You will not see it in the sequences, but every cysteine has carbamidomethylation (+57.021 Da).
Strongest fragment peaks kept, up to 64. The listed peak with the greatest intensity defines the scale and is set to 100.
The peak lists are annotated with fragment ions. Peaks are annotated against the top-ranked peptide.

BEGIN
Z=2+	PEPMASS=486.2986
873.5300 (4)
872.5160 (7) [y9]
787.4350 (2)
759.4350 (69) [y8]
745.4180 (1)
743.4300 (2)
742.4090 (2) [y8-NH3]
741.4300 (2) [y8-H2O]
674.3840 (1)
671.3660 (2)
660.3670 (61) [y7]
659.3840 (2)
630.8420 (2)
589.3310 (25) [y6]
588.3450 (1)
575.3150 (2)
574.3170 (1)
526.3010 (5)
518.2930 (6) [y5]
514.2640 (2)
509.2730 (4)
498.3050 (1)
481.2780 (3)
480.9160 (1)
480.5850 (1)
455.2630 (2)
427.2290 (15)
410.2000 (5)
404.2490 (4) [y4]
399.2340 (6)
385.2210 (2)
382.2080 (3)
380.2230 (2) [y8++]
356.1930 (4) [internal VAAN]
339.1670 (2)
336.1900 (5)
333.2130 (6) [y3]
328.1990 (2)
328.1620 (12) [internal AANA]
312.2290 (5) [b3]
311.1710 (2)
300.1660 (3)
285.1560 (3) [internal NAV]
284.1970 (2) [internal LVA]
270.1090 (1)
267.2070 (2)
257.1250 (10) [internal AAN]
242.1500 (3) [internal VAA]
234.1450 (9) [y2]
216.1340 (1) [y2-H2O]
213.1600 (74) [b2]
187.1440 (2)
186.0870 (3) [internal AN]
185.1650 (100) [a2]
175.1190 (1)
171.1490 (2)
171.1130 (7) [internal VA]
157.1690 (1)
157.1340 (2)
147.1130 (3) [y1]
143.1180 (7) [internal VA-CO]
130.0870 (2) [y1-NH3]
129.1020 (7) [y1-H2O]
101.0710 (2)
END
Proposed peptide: VLVAANAVSK
ID confidence: 99%
Chemical formula: C43H78N12O13; Calculated mass: 970.5811 Da; Mass error: +1.6 ppm; Backbone bonds with an ion: 9 of 9; Neutral mass: 970.583 Da

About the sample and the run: The study covers Homo sapiens and Burkholderia thailandensis. Sample details: extract: total lysate (input); fraction: gel band 9. Proteins were cut into peptides with trypsin. Instrument for these spectra: Q Exactive.